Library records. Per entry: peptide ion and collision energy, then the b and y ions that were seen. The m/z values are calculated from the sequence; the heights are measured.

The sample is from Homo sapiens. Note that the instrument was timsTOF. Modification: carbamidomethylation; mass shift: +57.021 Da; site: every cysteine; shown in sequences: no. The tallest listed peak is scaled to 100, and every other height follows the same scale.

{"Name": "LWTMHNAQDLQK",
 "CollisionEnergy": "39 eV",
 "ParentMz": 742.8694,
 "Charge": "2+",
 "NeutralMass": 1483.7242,
 "peaks": {"388.2554": [56, "y3"],"401.2183": [90, "b3"],"503.2824": [19, "y4"],"631.3409": [68, "y5"],"702.3781": [8, "y6"],"783.3607": [72, "b6"],"816.4210": [48, "y7"],"854.3978": [52, "b7"],"953.4799": [38, "y8"],"982.4564": [8, "b8"],"1084.5204": [100, "y9"],"1097.4833": [61, "b9"],"1185.5681": [74, "y10"],"1210.5674": [65, "b10"]}}

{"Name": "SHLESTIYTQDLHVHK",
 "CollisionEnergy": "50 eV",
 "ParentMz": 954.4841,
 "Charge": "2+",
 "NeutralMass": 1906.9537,
 "peaks": {"225.0982": [49, "b2"],"338.1823": [64, "b3"],"383.2401": [100, "y3"],"467.2249": [72, "b4"],"520.2991": [82, "y4"],"554.2569": [42, "b5"],"768.3887": [10, "b7"],"876.4686": [27, "y7"],"977.5163": [39, "y8"],"1354.7114": [47, "y11"]}}

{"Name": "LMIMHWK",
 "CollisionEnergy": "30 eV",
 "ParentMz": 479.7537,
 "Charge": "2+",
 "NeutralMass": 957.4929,
 "peaks": {"245.1318": [61, "b2"],"333.1921": [34, "y2"],"358.2159": [28, "b3"],"470.2510": [75, "y3"],"601.2915": [19, "y4"],"714.3755": [100, "y5"],"845.4161": [42, "y6"]}}

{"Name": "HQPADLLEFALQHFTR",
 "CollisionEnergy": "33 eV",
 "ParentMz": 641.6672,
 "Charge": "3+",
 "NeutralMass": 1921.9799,
 "peaks": {"266.1248": [81, "b2"],"276.1666": [78, "y2"],"423.2350": [58, "y3"],"549.2416": [60, "b5"],"560.2939": [55, "y4"],"662.3256": [53, "b6"],"688.3525": [44, "y5"],"775.4097": [53, "b7"],"801.4366": [81, "y6"],"829.4385": [100, "y14²⁺"],"872.4737": [19, "y7"],"904.4523": [50, "b8"],"1019.5421": [34, "y8"]}}

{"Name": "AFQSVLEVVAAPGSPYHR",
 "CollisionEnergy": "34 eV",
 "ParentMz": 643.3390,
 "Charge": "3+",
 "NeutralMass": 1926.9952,
 "peaks": {"407.2037": [68, "y7²⁺"],"434.2034": [36, "b4"],"533.2719": [42, "b5"],"572.2939": [55, "y4"],"646.3559": [59, "b6"],"659.3260": [58, "y5"],"716.3475": [31, "y6"],"775.3985": [100, "b7"],"791.4229": [31, "y15²⁺"],"813.4002": [99, "y7"],"874.4669": [46, "b8"],"884.4373": [20, "y8"],"955.4744": [26, "y9"],"1054.5428": [35, "y10"],"1282.6538": [25, "y12"]}}

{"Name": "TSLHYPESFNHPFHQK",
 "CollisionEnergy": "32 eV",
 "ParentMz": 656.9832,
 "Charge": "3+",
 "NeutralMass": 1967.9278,
 "peaks": {"412.2303": [66, "y3"],"439.2299": [97, "b4"],"571.2805": [39, "y9²⁺"],"602.2933": [97, "b5"],"656.3515": [68, "y5"],"657.2991": [100, "b11²⁺"],"684.3282": [58, "y11²⁺"],"765.8599": [81, "y12²⁺"],"779.3597": [54, "b13²⁺"],"834.3893": [47, "y13²⁺"],"847.8892": [65, "b14²⁺"],"1062.4891": [39, "b9"]}}

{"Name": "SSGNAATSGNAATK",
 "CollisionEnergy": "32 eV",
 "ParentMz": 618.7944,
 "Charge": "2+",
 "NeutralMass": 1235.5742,
 "peaks": {"346.1357": [61, "b4"],"561.2991": [59, "y6"],"648.3311": [90, "y7"],"749.3788": [34, "y8"],"820.4159": [80, "y9"],"891.4531": [100, "y10"],"1005.4960": [56, "y11"]}}